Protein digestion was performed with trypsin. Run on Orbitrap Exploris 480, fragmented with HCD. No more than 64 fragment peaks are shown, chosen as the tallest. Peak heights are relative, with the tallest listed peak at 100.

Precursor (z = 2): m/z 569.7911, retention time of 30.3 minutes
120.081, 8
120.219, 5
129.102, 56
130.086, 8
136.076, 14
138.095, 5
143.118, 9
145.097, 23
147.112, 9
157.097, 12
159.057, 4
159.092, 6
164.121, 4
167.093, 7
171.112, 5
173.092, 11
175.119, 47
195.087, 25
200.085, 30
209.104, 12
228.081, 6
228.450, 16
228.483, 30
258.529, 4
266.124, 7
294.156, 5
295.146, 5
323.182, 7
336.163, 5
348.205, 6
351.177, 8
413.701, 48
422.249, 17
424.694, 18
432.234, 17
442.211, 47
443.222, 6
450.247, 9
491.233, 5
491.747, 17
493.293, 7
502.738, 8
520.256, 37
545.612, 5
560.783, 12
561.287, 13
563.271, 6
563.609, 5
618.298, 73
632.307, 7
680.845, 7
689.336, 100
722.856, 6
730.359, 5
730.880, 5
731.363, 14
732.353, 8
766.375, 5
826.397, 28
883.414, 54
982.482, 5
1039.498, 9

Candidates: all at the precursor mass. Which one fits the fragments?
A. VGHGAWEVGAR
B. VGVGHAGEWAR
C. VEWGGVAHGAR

Option B, VGVGHAGEWAR.

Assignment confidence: very strong, 99%
Assigned peaks:
175.119  y1 +R
432.234  y3 +WA
618.298  y5 +GE
689.336  y6 +A
826.397  y7 +H
413.701  y7++
883.414  y8 +G
442.211  y8++
982.482  y9 +V
491.747  y9++
1039.498  y10 +G
520.256  y10++
157.097  b2 +VG
450.247  b5 +VGH
336.163  y6-H2O++
129.102  a2
422.249  a5
560.783  precursor-H2O++
167.093  internal-GH-CO
195.087  internal-GH
209.104  internal-HA
266.124  internal-GHA
294.156  internal-VGH
351.177  internal-GVGH
159.092  imm. W
561.287  precursor-H2O++ isotope